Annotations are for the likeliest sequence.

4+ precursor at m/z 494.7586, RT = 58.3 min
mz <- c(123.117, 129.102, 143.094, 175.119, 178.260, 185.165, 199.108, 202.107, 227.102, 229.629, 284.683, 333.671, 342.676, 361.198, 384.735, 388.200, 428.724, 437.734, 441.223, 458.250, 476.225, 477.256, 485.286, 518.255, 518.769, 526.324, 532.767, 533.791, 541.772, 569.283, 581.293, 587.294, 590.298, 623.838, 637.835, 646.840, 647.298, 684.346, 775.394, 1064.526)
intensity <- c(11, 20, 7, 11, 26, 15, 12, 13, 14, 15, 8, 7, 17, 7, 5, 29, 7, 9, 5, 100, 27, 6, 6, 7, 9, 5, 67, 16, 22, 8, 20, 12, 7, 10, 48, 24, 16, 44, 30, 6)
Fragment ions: 175.119 [y1 +R] | 361.198 [y2 +W] | 458.250 [y3 +P] | 229.629 [y3++] | 587.294 [y4 +E] | 684.346 [y5 +P] | 342.676 [y5++] | 227.102 [b2 +EP] | 541.772 [b9++] | 590.298 [b10++ +P] | 646.840 [b11++ +L] | 441.223 [y3-NH3] | 569.283 [y4-H2O] | 333.671 [y5-H2O++] | 476.225 [b8-H2O++] | 1064.526 [b9-H2O] | 532.767 [b9-H2O++] | 581.293 [b10-H2O++] | 637.835 [b11-H2O++] | 199.108 [a2] | 485.286 [QSRL internal]
Proposed peptide: EPHSFQSRLPLPEPWR
P(correct): 99%
Lower-ranked matches: none close
Modified residues: none | Monoisotopic mass: 1975.0064 Da | Source protein: MYG1 exonuclease (MYG1, Q9HB07) | Position in protein: 309-324

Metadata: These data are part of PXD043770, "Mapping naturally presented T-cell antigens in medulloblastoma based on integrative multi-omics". This sample is of Homo sapiens origin. Conditions of this sample: material: brain tumor tissue; clinical group: medulloblastoma; extract: HLA class II immunoprecipitation (Tü39 and L243). A protease was not used on the sample before the peptides were measured. Precursors were fragmented using HCD; instrument: Orbitrap Fusion Lumos.